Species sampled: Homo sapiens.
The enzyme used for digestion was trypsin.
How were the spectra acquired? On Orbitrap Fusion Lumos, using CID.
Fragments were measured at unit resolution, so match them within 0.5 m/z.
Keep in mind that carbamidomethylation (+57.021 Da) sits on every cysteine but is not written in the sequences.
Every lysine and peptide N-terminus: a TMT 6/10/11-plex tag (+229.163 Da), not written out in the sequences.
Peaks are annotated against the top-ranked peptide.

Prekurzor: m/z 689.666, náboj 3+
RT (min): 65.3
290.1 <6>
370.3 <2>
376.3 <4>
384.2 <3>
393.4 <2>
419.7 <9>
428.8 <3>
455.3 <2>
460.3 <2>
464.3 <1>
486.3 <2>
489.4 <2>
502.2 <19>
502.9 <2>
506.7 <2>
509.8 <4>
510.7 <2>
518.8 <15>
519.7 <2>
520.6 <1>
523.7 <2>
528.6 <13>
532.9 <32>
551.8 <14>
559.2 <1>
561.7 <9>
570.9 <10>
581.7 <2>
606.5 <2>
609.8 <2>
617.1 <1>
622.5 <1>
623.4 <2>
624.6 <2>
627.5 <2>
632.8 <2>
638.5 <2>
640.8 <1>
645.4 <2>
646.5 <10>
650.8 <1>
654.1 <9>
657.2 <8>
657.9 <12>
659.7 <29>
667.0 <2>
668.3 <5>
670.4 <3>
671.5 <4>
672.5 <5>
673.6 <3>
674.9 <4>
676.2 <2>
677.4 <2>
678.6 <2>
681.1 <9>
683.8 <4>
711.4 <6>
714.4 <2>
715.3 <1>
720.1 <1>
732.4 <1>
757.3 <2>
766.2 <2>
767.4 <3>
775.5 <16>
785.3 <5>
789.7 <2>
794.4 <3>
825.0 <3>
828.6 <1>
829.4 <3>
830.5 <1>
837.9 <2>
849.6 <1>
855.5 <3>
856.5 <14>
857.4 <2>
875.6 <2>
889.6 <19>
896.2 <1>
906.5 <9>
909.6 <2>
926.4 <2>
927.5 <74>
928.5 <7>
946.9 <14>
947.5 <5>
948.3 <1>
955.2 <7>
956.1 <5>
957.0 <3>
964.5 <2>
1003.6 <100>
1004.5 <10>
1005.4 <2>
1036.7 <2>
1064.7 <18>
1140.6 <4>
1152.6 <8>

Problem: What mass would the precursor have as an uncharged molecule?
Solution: Result 2065.976 Da; calc: (m/z − 1.00728) × 3.

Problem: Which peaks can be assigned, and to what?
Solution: y2+ at 290.1 | y5+ at 646.5 | y6+ at 775.5 | y7+ at 906.5 | y8+ at 1003.6 | y8++ at 502.2 | y9+ at 1140.6 | y9++ at 570.9 | y14++ at 794.4 | b1+ at 393.4 | b6+ at 856.5 | b7+ at 927.5 | b8+ at 1064.7 | b8++ at 532.9 | b11++ at 711.4 | b13++ at 825.0 | b14++ at 889.6 | b15++ at 946.9 | y9-H2O++ at 561.7 | b6+ 13C at 857.4 | b7+ 13C at 928.5 | y8+ 13C at 1004.5

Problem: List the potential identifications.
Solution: YSFGTAAHPMEQVEDR - 0.99

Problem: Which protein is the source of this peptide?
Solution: Ubiquitin carboxyl-terminal hydrolase 32 (USP32, Q8NFA0), residues 431 to 446.